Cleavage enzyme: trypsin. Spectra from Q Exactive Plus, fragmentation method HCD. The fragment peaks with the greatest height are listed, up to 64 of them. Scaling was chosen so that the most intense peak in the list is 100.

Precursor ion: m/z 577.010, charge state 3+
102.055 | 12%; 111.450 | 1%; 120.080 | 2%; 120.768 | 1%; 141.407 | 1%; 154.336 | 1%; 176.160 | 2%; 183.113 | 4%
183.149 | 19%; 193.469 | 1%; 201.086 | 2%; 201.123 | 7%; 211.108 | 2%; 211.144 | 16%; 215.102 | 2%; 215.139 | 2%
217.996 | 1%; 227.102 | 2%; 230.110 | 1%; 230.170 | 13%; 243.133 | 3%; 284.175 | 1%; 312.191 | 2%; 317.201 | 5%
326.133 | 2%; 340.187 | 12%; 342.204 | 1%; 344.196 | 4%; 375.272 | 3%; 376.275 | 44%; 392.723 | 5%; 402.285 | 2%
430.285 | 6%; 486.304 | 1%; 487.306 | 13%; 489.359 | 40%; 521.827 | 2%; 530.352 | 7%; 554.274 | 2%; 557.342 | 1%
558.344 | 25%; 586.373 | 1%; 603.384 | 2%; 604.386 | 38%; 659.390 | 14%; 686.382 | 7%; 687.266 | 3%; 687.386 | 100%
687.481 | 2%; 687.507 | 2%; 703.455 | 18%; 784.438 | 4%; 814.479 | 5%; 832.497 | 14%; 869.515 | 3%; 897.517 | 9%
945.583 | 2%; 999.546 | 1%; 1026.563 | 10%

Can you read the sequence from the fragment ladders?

A neutral mass of 1728.008 Da follows from the precursor at m/z 577.010 with charge 3+.

Start at 19.018 (water plus a proton) and follow the y series from the C-terminus:
y1 376.275: +357.257 = K(+229.16)
y2 489.359: +113.084 = L/I
y3 604.386: +115.027 = D
y4 703.455: +99.069 = V
y5 832.497: +129.042 = E
y6 945.583: +113.086 = L/I
Mass difference, last y ion to MH+: 783.43 = a stretch of undetermined residues

b-ion series, N-terminus onward, starting at 1.007 (a proton):
b1 317.201: +316.194 = S with the terminal +229.16
b2 430.285: +113.084 = L/I
b3 487.306: +57.021 = G
b4 558.344: +71.038 = A
b5 687.386: +129.042 = E
b6 784.438: +97.052 = P
b7 897.517: +113.079 = L/I
b8 1026.563: +129.046 = E

Calculated mass 1728.007 Da; matched peptide [TMT6plex]-SLGAEPLEVDIK[TMT6plex]. These steps cannot tell L from I.

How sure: 99%
What each peak is:
y1	376.275
y2	489.359
y3	604.386
y4	703.455
y5	832.497
y6	945.583
b1	317.201
b2	430.285
b3	487.306
b4	558.344
b5	687.386
b6	784.438
b7	897.517
b8	1026.563
y3-H2O	586.373
y5-H2O	814.479
a4	530.352
a5	659.390
internal-PL-CO	183.149
internal-AE	201.086
internal-PL	211.144
internal-VD	215.102
internal-LE-CO	215.139
internal-EP	227.102
internal-LE	243.133
internal-EPL	340.187
internal-LEV	342.204
E immonium	102.055
tag ion	230.170